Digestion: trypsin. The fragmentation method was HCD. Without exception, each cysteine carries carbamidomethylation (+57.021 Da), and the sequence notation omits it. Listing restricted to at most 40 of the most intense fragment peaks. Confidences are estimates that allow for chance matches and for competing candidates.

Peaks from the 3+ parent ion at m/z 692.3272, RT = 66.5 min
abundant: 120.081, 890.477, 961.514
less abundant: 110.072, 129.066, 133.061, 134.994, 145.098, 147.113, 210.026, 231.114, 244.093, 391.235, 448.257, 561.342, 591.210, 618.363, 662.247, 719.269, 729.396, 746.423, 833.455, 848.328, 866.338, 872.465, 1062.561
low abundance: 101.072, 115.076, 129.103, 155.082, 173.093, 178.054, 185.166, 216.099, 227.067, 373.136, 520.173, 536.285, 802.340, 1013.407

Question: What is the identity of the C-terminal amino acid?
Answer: Lysine (K)

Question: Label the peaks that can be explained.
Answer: 147.113 y_1, 391.235 y_3, 448.257 y_4, 561.342 y_5, 618.363 y_6, 746.423 y_7, 833.455 y_8, 890.477 y_9, 961.514 y_10, 1062.561 y_11, 244.093 b_2, 373.136 b_3, 520.173 b_4, 591.210 b_5, 662.247 b_6, 719.269 b_7, 866.338 b_8, 1013.407 b_9, 129.103 y_1-H2O, 729.396 y_7-NH3, 872.465 y_9-H2O, 227.067 b_2-NH3, 802.340 b_8-CH4SO, 848.328 b_8-H2O, 216.099 a_2, 129.066 int(AG), 145.098 int(TA-CO), 155.082 int(GP), 173.093 int(TA), 101.072 Imm-Q, 120.081 Imm-F

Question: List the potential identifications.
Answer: DQEM(+15.99)AAGFFTAGSQGLGPFK
Confidence: 99%

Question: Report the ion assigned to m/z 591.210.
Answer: The peak at m/z 591.210 is the ion b_5, which here means the first 5 residues (DQEMA), charge 1+.

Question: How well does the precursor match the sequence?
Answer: Against the calculated m/z of 692.3228, the error is +6.3 ppm.

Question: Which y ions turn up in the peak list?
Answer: y1, y3, y4, y5, y6, y7, y8, y9, y10 and y11.